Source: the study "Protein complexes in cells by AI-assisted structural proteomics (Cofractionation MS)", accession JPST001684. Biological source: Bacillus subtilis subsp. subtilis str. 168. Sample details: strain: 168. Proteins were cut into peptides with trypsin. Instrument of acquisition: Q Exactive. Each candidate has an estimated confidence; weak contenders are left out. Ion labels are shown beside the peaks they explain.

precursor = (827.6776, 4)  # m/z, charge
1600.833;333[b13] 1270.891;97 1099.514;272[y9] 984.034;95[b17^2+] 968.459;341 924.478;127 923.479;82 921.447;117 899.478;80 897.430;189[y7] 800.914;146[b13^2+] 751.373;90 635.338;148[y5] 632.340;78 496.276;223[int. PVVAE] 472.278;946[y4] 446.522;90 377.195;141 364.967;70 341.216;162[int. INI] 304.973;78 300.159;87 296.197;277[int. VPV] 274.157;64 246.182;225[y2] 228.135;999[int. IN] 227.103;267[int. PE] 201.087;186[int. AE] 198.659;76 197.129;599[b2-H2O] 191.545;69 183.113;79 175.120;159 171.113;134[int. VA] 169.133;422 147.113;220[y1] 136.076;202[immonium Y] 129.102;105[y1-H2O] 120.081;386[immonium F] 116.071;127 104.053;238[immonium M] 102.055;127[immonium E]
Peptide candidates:
  TINIHRPFM[+15.9949]FDLVPVVAEIMADFYPEVK 0.90
Modifications: oxidation on M9
Theoretical neutral mass: 3306.6821 Da
Error: -0.2 ppm
Matched intensity: 72%
Backbone bonds with an ion: 8 of 27
Protein match: Alanine--tRNA ligase (alaS, O34526)
Location: 317-344
Species: Bacillus subtilis
Residues whose order the peaks leave open: T1-V13, P14-A17, E18-I19, M20-A21, D22-F23, P25-E26